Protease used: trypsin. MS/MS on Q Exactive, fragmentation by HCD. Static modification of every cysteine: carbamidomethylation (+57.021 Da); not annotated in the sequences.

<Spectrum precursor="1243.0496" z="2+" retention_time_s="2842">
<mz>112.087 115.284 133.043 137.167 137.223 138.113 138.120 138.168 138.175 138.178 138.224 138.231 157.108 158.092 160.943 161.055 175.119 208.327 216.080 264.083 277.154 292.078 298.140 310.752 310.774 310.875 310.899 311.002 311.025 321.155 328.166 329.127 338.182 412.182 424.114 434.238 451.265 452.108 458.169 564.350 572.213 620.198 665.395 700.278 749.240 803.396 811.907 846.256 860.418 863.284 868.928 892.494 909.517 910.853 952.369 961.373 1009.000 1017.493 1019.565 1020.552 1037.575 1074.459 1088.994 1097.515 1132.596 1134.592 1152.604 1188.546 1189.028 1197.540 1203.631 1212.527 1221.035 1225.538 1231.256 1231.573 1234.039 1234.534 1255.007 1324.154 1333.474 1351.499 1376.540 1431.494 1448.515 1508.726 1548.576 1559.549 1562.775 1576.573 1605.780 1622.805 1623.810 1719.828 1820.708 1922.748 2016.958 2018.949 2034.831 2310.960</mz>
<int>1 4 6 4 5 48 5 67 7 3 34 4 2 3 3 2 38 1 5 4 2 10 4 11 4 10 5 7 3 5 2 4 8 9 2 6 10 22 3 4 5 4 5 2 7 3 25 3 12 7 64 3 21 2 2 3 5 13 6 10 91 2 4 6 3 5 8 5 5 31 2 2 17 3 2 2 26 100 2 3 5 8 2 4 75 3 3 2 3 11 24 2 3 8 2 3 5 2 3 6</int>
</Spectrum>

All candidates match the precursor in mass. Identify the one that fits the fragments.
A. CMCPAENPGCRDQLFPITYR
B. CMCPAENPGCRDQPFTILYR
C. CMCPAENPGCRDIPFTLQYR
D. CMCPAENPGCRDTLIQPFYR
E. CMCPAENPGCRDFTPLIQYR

B (CMCPAENPGCRDQPFTILYR).

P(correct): 0.99
Ions assigned:
112.087 → imm R-NH3
133.043 → a1
157.108 → y1-H2O
158.092 → y1-NH3
175.119 → y1
264.083 → a2
277.154 → int LY
292.078 → b2
298.140 → int PAE
321.155 → y2-NH3
329.127 → int CPA
338.182 → y2
412.182 → int PAEN
424.114 → a3
434.238 → y3-NH3
451.265 → y3
452.108 → b3
458.169 → int CPAE
564.350 → y4
620.198 → b5
665.395 → y5
749.240 → b6
803.396 → y13-NH3^2
811.907 → y13^2
846.256 → b7-NH3
860.418 → y14-NH3^2
863.284 → b7
868.928 → y14^2
892.494 → y7-NH3
909.517 → y7
910.853 → b15^2
952.369 → b16-H2O^2
961.373 → b16^2
1017.493 → y17^2
1019.565 → y8-H2O
1020.552 → y8-NH3
1037.575 → y8
1074.459 → b18^2
1088.994 → y18-NH3^2
1097.515 → y18^2
1134.592 → y9-H2O
1152.604 → y9
1234.039 → precursor-H2O^2
1234.534 → precursor-NH3^2
1431.494 → b12-NH3
1448.515 → b12
1508.726 → y12-NH3
1548.576 → a13
1559.549 → b13-NH3
1576.573 → b13
1605.780 → y13-NH3
1622.805 → y13
1623.810 → y13 iso1
1719.828 → y14-NH3
1820.708 → b15
2016.958 → y17-NH3
2034.831 → b17
2310.960 → b19